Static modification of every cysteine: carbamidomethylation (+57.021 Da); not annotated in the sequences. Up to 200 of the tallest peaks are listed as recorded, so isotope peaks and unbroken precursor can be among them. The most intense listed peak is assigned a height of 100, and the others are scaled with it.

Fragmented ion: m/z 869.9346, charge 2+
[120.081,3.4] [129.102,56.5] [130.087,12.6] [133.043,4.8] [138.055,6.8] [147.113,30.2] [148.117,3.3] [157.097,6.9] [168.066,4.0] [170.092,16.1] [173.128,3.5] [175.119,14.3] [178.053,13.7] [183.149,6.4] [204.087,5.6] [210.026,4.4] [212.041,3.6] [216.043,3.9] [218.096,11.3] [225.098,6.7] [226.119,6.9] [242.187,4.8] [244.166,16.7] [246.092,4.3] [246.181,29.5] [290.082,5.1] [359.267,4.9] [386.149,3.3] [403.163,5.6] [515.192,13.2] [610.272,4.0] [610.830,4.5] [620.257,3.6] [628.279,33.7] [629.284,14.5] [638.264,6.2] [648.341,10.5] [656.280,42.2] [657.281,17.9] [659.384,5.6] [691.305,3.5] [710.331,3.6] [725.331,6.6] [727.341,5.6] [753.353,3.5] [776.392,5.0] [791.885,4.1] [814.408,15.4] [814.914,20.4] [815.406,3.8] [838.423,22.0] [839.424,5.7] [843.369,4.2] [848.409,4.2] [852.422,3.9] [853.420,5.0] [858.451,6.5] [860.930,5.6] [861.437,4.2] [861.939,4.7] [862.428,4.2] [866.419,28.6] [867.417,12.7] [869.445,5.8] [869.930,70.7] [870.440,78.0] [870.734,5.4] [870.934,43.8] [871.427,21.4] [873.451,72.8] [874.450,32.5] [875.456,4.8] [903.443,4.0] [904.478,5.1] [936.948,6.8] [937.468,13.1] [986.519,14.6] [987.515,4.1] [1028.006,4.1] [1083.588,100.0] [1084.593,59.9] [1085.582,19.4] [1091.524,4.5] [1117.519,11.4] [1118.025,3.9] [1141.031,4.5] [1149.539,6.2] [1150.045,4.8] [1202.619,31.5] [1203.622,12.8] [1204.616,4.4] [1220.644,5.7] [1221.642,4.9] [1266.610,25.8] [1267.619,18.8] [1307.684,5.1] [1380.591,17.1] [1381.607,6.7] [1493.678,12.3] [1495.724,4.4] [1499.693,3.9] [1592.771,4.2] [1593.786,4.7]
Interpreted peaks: y1 +K at 147.113 | y2 +V at 246.181 | y3 +I at 359.267 | y5 +CE at 648.341 | y6 +Q at 776.392 | y7 +P at 873.451 | y8 +L at 986.519 | y9 +P at 1083.588 | y10 +H at 1220.644 | y10²⁺ at 610.830 | y11 +S at 1307.684 | y13²⁺ +GW[Dioxidation] at 791.885 | b2 +GV at 157.097 | b6 at 656.280 | b8 +PL at 866.419 | b10 +PQ at 1091.524 | b12 +CE at 1380.591 | b13 +I at 1493.678 | b14 +V at 1592.771 | y1-NH3 at 130.087 | y10-H2O at 1202.619 | b6-H2O at 638.264 | b8-H2O at 848.409 | a2 at 129.102 | a8 at 838.423 | prec-H2O²⁺ at 860.930 | prec²⁺ at 869.930 | internal-SH at 225.098 | internal-PQ at 226.119 | internal-CE at 290.082 | internal-PQC at 386.149 | internal-CEI at 403.163 | internal-PQCE at 515.192 | internal-PQCEI at 628.279 | internal-PLPQCE at 725.331 | internal-PQCEIV at 727.341 | immonium C(cam) at 133.043 | y1+i at 148.117 | internal-PQCEI+i at 629.284 | b6+i at 657.281 | a8+i at 839.424 | prec-H2O²⁺+i at 861.437 | prec-H2O²⁺+2i at 861.939 | b8+i at 867.417 | y7+i at 874.450 | y7+2i at 875.456 | y8+i at 987.515 | y9+i at 1084.593 | y10-H2O+i at 1203.622 | y10-H2O+2i at 1204.616 | y10+i at 1221.642 | b14+i at 1593.786
Peptide matches:
1. GVGW[Dioxidation]SHPLPQCEIVK - 0.90
Calculated monoisotopic mass: 1737.8508 Da; Matched intensity: 64%; Cleavages seen: 11 of 14; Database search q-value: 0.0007; Source protein: C4b-binding protein alpha chain (C4BPA, P04003); Protein positions: 160-174; Species: Homo sapiens

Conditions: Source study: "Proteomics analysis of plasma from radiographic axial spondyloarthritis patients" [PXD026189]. Taxon: Homo sapiens. The sample: material: depleted plasma; treatment: adalimumab; clinical group: axial spondyloarthritis, non-responder. Protein cleavage by trypsin. The instrument in this experiment was Q Exactive HF.